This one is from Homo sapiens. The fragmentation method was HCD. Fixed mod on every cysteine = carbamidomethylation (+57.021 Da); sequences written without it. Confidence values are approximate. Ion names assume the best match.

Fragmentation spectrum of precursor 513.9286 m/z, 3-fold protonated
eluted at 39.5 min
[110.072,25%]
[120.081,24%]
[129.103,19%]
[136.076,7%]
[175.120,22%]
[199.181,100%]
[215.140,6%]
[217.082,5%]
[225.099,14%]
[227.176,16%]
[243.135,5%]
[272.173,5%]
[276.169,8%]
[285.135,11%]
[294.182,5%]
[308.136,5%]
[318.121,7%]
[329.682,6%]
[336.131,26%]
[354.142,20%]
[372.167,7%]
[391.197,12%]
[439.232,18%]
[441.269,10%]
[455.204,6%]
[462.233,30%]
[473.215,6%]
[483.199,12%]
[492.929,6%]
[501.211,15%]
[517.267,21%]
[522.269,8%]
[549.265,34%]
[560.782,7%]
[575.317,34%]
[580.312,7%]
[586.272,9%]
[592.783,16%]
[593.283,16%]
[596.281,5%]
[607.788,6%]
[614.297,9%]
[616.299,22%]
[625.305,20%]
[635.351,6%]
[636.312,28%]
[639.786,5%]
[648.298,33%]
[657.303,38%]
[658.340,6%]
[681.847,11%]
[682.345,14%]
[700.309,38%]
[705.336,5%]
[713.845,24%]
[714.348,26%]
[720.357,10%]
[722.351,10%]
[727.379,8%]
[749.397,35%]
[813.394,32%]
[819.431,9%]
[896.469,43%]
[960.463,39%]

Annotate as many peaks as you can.
110.072 → imm(H)
120.081 → imm(F)
136.076 → imm(Y)
175.120 → y1
199.181 → a2
215.140 → internal IE-28
217.082 → internal ES
225.099 → internal SH
227.176 → b2
243.135 → internal IE
276.169 → y2
285.135 → internal HF
336.131 → internal ESH-18
354.142 → internal ESH
372.167 → internal SHF
439.232 → y3
501.211 → internal ESHF
517.267 → y8-64(2+)
522.269 → y4-64
549.265 → y8(2+)
560.782 → y9-64(2+)
580.312 → b5
586.272 → y4
592.783 → y9(2+)
593.283 → y9(2+) M+1
625.305 → y10-64(2+)
636.312 → y5-64
648.298 → y10-18(2+)
657.303 → y10(2+)
681.847 → y11-64(2+)
682.345 → y11-64(2+) M+1
700.309 → y5
705.336 → y11-17(2+)
713.845 → y11(2+)
714.348 → y11(2+) M+1
727.379 → b6
749.397 → y6-64
813.394 → y6
896.469 → y7-64
960.463 → y7

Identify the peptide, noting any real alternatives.
LIESHFINM[Oxidation]YTR 99%